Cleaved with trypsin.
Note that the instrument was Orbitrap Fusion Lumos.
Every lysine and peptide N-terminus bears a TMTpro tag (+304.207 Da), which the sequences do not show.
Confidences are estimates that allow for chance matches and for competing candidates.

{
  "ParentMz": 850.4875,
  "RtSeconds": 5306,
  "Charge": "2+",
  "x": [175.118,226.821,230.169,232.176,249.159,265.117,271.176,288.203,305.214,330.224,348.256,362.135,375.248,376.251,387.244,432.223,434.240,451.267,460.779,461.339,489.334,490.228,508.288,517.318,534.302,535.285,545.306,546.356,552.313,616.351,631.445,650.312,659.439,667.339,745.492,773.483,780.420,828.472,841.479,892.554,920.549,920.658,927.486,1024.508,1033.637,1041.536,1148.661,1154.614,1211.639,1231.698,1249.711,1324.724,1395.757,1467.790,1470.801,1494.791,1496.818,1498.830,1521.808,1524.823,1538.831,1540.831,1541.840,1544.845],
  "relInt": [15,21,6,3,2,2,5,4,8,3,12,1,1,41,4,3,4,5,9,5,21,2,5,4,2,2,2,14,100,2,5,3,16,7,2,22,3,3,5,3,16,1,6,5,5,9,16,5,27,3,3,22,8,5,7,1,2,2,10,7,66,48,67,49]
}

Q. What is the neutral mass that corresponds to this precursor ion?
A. 1698.960 Da, calculated as (m/z − 1.00728) × 2.

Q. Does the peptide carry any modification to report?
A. None.

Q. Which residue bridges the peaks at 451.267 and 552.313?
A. The residue matching the gap of 101.046 is threonine (T), residue mass 101.048.

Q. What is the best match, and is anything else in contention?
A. AIGINFIDTYIR
Confidence in the match: 0.99
Also possible: n/a

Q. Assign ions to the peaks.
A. 175.118 is y1+ | 288.203 is y2+ | 451.267 is y3+ | 552.313 is y4+ | 667.339 is y5+ | 780.420 is y6+ | 927.486 is y7+ | 1041.536 is y8+ | 1154.614 is y9+ | 1211.639 is y10+ | 1324.724 is y11+ | 376.251 is b1+ | 489.334 is b2+ | 546.356 is b3+ | 659.439 is b4+ | 773.483 is b5+ | 920.549 is b6+ | 1033.637 is b7+ | 1148.661 is b8+ | 1249.711 is b9+ | 271.176 is y2-NH3+ | 434.240 is y3-NH3+ | 534.302 is y4-H2O+ | 535.285 is y4-NH3+ | 650.312 is y5-NH3+ | 1024.508 is y8-NH3+ | 1231.698 is b9-H2O+ | 1395.757 is b10-NH3+ | 348.256 is a1+ | 461.339 is a2+ | 631.445 is a4+ | 745.492 is a5+ | 892.554 is a6+ | 841.479 is precursor-H2O++ | 265.117 is int TY | 432.223 is int GINF | 490.228 is int NFID | 305.214 is cleaved tag

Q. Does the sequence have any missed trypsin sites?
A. No site was missed.

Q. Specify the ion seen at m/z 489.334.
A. At m/z 489.334 the ion is b2+, which denotes the first 2 residues (AI), charge 1+.

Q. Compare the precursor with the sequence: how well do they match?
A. A theoretical m/z of 850.4887 puts the error at -1.5 ppm.

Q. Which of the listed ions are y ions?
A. y1, y2, y3, y4, y5, y6, y7, y8, y9, y10 and y11.